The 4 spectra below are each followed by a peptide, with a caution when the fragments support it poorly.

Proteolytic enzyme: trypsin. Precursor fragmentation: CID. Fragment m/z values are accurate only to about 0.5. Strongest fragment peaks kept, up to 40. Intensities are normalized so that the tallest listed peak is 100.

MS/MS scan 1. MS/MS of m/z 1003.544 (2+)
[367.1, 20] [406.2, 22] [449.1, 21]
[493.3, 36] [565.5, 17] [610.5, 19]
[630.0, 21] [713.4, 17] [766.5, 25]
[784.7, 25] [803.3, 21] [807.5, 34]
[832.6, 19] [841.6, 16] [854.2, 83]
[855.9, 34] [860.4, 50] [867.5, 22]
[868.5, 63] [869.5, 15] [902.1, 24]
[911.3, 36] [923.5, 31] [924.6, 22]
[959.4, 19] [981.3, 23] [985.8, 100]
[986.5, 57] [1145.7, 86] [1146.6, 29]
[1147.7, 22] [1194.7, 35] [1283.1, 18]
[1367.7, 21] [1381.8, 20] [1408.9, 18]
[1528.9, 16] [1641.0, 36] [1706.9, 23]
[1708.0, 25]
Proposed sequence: NAIPTQSVLTITSN[+0.9840]VVYGK
Certainty: 0.60
Competing matches: NAIPTQ[+0.9840]SVLTITSNVVYGK (confidence 0.05)
Assigned peaks (first sequence): 367.1 -> y3 | 565.5 -> y5 | 868.5 -> y8 | 869.5 -> y8 isotope | 902.1 -> y17-H2O++ | 911.3 -> y17++ | 1381.8 -> y13

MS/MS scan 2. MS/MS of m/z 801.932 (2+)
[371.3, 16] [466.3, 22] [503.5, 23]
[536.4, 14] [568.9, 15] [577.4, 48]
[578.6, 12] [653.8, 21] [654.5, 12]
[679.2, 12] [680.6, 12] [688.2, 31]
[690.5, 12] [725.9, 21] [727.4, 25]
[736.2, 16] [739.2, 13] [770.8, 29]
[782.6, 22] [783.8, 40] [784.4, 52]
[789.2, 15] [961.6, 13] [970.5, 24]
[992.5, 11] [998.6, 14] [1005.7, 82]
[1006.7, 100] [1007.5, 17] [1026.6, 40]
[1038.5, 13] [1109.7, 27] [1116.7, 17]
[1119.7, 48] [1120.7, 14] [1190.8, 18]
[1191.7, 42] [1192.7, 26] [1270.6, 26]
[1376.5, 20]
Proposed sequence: QVAIAN[+0.9840]PM[+15.9949]ALPFVSK
Certainty: 0.75
Competing matches: Q[+0.9840]VAIANPM[+15.9949]ALPFVSK (confidence 0.20)
Assigned peaks (first sequence): 466.3 -> b5-NH3 | 503.5 -> y9++ | 577.4 -> y5 | 578.6 -> y5 isotope | 688.2 -> y13++ | 690.5 -> y6 | 1005.7 -> y9 | 1026.6 -> b10 | 1191.7 -> y11 | 1192.7 -> y11 isotope | 1270.6 -> b12

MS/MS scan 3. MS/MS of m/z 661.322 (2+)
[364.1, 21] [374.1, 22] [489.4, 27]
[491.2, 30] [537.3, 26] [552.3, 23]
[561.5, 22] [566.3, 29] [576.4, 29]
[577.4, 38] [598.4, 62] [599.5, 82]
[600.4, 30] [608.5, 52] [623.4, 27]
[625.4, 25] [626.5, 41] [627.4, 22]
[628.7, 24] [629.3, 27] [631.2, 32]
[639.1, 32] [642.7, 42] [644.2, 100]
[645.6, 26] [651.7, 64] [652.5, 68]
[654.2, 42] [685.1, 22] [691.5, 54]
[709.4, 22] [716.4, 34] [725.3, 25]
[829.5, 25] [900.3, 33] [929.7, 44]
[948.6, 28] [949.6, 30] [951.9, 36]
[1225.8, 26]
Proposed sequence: PFESGIDSVGSAR
Certainty: 0.60
Competing matches: none in contention
Assigned peaks: 374.1 -> b3 | 489.4 -> y5 | 576.4 -> y6 | 652.5 -> prec-H2O++ | 691.5 -> y7 | 948.6 -> y10

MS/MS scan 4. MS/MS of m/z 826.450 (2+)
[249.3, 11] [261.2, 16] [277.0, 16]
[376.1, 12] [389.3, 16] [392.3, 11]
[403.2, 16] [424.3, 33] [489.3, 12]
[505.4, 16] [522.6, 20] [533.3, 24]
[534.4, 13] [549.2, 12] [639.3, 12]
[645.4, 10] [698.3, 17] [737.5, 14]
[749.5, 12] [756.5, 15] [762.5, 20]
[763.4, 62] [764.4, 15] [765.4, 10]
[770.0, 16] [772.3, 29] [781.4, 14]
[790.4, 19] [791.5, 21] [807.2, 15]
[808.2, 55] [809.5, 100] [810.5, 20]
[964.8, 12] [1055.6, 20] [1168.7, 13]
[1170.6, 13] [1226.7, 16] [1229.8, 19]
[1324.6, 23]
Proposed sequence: AANILIANNPHVFEK isolated at M+1
Certainty: 0.95
Competing matches: none in contention
Residues whose order the peaks leave open: A1-N3, A7-N8, P10-H11, V12-K15
Assigned peaks: 505.4 -> y4-NH3 | 522.6 -> y4 | 698.3 -> y12++ | 756.5 -> y6 | 763.4 -> b8-H2O | 764.4 -> b8-H2O isotope | 781.4 -> b8 | 1055.6 -> y9 | 1168.7 -> y10